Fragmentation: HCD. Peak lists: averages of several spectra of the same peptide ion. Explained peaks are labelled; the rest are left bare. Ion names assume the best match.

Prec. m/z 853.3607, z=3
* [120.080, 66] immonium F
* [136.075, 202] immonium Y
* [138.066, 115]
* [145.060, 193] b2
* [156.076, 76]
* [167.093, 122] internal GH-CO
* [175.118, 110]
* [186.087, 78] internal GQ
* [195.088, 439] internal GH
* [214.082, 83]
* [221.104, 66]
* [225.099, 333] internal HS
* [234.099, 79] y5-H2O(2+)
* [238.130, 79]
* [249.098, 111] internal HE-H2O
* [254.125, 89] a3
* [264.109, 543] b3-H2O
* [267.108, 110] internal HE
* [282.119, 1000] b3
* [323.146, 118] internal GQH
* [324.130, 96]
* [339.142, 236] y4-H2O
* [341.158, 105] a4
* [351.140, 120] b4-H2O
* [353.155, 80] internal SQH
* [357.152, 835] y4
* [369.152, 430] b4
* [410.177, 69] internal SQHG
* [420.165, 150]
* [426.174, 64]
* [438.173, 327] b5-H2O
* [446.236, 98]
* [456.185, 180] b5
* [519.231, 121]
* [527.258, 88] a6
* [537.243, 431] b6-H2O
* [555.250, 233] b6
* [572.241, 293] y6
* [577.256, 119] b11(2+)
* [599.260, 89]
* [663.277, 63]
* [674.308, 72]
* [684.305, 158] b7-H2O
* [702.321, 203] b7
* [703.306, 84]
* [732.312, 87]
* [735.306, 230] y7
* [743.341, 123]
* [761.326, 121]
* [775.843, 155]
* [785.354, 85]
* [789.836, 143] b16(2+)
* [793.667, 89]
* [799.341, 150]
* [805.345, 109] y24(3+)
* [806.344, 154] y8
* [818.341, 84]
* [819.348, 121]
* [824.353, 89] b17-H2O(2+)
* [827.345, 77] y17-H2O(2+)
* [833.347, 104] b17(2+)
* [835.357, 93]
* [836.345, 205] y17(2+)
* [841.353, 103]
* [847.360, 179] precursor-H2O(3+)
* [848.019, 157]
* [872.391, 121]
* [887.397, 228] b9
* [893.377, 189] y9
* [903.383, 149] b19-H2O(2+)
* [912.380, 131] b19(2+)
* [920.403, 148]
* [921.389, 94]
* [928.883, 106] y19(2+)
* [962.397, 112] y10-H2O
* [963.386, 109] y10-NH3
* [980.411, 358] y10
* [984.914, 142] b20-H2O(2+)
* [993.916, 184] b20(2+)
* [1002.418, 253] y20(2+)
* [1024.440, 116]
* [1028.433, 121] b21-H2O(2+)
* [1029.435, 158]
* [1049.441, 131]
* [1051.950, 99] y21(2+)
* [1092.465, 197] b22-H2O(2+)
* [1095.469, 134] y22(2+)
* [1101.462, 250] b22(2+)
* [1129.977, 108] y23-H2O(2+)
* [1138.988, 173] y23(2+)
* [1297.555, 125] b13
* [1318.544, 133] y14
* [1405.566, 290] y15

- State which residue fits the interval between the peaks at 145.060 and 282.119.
  For a gap of 137.059, the match is histidine (H), with residue mass 137.059.

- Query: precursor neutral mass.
  2557.060 Da, the result of (m/z minus 1.00728) times 3.

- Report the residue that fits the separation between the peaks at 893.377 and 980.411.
  Subtraction gives 87.034, which matches the residue mass of serine (S) (87.032).

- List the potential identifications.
  - SGHSSVFGQHESGSGHSSAYSQHGSG: 0.99